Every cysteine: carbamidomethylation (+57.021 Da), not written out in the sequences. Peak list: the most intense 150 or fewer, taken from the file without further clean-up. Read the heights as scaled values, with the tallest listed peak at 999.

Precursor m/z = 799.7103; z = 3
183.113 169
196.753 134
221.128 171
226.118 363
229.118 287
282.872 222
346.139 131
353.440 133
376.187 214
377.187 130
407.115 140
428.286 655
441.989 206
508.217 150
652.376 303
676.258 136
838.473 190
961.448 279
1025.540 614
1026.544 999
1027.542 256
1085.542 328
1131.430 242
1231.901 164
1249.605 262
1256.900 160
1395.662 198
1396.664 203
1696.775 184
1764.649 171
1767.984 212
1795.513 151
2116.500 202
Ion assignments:
229.118	b2+
376.187	b3+
428.286	y4+
652.376	y6+
838.473	y8+
1085.542	y10+
1395.662	y12+
1396.664	y12+ isotope
Best hit: LDFTPQQGDFYSCSVSHPALK
Estimated probability: 0.90
Modifications: only the fixed ones
Molecular formula: C107H157N27O34S
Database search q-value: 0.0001
Stretches of unproven order: L1-D2, T4-D9, F10-Y11, S12-C13, S14-V15, S16-H17, P18-K21

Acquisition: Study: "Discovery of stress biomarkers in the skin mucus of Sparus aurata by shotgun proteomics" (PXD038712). Sample: Sparus aurata. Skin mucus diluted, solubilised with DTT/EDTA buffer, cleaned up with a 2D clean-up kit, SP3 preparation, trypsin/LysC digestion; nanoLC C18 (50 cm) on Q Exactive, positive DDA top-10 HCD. Recorded for this sample: material: skin mucus; treatment: hypoxia. The peptides come from proteins digested with trypsin. Acquisition was done on Q Exactive.